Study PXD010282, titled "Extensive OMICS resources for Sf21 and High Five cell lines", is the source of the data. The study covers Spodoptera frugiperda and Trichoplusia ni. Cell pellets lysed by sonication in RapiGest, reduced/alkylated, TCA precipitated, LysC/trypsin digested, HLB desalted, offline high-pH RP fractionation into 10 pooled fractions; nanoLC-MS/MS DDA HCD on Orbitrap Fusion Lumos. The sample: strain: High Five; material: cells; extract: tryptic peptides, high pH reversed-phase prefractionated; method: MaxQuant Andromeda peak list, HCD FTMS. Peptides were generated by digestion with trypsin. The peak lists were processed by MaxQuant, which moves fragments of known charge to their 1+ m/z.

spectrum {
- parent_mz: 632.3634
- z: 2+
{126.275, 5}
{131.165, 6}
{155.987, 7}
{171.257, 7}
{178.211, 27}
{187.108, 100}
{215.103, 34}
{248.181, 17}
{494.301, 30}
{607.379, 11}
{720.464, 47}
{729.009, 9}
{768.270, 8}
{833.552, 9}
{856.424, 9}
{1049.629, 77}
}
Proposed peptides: {"DVDTLLLSFIK": "high"}
Modified residues: none
Molecular formula: C59H98N12O18
Calculated mass: 1262.7122 Da
Intensity explained: 76%
Source protein: Uncharacterized protein LOC113498993 (LOC113498993, A0A7E5W394)
Species: Trichoplusia ni
Measured neutral mass: 1262.712 Da
Order not fixed by the main ion series: D1-V2, D3-T4, S8-K11
Explained peaks: 187.108 is a2, 215.103 is b2, 494.301 is y4, 607.379 is y5, 720.464 is y6, 833.552 is y7, 1049.629 is y9